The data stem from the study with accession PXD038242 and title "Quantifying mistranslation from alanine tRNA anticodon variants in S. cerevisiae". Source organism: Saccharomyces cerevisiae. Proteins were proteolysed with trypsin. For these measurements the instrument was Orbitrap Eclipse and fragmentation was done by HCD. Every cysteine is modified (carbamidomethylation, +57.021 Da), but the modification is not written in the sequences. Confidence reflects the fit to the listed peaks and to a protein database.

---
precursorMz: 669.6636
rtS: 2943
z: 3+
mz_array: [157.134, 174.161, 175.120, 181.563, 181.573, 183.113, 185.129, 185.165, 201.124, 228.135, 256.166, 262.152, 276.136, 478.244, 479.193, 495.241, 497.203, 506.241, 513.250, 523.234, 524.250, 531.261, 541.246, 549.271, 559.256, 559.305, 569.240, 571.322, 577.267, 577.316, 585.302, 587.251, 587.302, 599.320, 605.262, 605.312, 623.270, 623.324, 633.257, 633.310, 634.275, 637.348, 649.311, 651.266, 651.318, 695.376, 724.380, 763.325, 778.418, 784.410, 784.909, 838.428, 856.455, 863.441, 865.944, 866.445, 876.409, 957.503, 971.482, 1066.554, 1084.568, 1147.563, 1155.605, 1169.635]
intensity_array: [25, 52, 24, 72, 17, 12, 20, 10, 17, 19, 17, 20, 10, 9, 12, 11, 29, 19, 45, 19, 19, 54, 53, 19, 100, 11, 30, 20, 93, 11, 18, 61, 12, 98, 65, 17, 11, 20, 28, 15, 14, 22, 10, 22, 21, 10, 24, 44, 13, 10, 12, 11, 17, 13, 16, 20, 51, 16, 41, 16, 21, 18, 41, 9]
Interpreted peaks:
175.12 → y1
262.15 → y2
634.28 → y5
763.33 → y6
876.41 → y7
1147.56 → y9
695.38 → b6-H2O
201.12 → a2
Leading candidate: EVSK(ac)NLM(ox)TK(ac)LEEQDSR (prob. 0.40) or anything else (prob. 0.60)
Neutral mass: 2005.969 Da